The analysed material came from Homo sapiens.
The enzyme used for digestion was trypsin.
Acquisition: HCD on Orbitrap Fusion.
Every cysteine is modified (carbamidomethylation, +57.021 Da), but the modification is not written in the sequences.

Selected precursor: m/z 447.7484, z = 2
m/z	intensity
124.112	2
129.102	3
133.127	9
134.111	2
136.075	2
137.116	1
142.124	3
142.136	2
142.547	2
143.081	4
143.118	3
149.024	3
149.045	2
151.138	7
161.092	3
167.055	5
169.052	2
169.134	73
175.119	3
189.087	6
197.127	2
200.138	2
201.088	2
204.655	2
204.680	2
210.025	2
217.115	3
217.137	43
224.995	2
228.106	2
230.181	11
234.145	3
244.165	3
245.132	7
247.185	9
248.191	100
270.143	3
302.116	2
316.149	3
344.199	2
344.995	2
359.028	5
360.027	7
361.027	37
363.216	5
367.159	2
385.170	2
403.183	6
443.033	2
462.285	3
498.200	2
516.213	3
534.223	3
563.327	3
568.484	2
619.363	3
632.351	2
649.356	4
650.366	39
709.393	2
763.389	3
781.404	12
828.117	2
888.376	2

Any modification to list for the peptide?
Yes, it is modified: a SILAC label on K8.

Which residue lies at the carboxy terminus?
K, that is, lysine.

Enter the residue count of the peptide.
8 residues in total.

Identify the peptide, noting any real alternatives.
LMSTVDPK(+4) (confident, 99%)

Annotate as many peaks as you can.
y2 248.191
a2 217.137
y6 650.366
y7 781.404
y2-H2O 230.181
y1-H2O 133.127
y1 151.138
b2 245.132
int. ST 189.087
int. STVD 403.183
y3 363.216
int. TVD 316.149
int. ST-CO 161.092
y5 563.327
y7-H2O 763.389
y4 462.285
y1-NH3 134.111
y6-H2O 632.351

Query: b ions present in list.
b2.

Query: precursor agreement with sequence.
The deviation from the calculated m/z of 447.7488 is -0.9 ppm.